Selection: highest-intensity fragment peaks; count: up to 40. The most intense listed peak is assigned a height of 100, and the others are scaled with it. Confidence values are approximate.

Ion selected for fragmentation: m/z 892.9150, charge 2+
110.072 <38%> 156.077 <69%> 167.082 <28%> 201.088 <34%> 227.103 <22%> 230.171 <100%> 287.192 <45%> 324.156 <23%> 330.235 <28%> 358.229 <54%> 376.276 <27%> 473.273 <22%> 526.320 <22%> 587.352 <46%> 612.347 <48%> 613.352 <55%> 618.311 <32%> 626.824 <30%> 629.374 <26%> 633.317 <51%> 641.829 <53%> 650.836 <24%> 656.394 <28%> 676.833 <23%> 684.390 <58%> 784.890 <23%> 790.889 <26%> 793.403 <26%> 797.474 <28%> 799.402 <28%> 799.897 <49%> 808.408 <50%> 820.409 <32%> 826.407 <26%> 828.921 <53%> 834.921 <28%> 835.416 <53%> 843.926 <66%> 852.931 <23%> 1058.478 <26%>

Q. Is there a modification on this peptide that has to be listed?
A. Yes (a TMT 6/10/11-plex tag on the N-terminus, phosphorylation on Y5, phosphorylation on S8 and a TMT 6/10/11-plex tag on K9).

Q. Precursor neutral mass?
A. 1783.815 Da. Working: subtract the proton mass 1.00728 from the m/z, then multiply by 2.

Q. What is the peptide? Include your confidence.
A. (tmt)-QDREY(ph)QLS(ph)K(tmt), 90%

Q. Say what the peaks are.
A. 230.17 tag ion; 843.93 p-H3PO4²⁺; 358.23 b1; 612.35 b3-NH3; 330.24 a1; 376.28 y1; 629.37 b3; 1058.48 y6-H3PO4; 473.27 b2

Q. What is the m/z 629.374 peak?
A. The ion observed at m/z 629.374 is b3. It represents the first 3 residues (QDR), charge 1+.